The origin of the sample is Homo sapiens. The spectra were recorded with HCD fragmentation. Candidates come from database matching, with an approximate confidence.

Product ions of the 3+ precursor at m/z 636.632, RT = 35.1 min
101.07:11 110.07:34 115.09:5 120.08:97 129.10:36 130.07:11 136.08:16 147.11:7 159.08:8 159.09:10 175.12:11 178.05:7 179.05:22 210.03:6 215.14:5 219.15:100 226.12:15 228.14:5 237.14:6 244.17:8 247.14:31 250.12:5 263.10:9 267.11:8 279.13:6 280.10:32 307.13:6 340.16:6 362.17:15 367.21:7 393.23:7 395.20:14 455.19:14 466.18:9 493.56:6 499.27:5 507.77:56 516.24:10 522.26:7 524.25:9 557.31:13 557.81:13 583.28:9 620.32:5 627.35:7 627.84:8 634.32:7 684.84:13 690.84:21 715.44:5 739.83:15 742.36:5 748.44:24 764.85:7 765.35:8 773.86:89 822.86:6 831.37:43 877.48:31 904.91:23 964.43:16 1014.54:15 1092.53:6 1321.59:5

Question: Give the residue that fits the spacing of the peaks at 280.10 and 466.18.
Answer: Gap 186.08: tryptophan (W), residue mass 186.08.

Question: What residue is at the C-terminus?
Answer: C = cysteine.

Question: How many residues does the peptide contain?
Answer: The peptide has 15 residues.

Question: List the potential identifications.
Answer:
#1 VFDPQNDKPSKWWTC[Carbamidomethyl], probability 99%

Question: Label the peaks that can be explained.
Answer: 101.07 is Imm-Q, 120.08 is Imm-F, 159.09 is Imm-W, 179.05 is y(1), 219.15 is a(2), 226.12 is PQ internal, 247.14 is b(2), 263.10 is FD internal, 280.10 is y(2), 340.16 is PQN internal, 362.17 is b(3), 455.19 is DPQN internal, 466.18 is y(3), 516.24 is y(12)+++, 583.28 is PQNDK internal, 764.85 is y(12)-H2O++, 765.35 is y(12)-NH3++, 773.86 is y(12)++, 822.86 is y(13)-NH3++, 831.37 is y(13)++, 904.91 is y(14)++, 964.43 is y(7), 1092.53 is y(8), 1321.59 is y(10)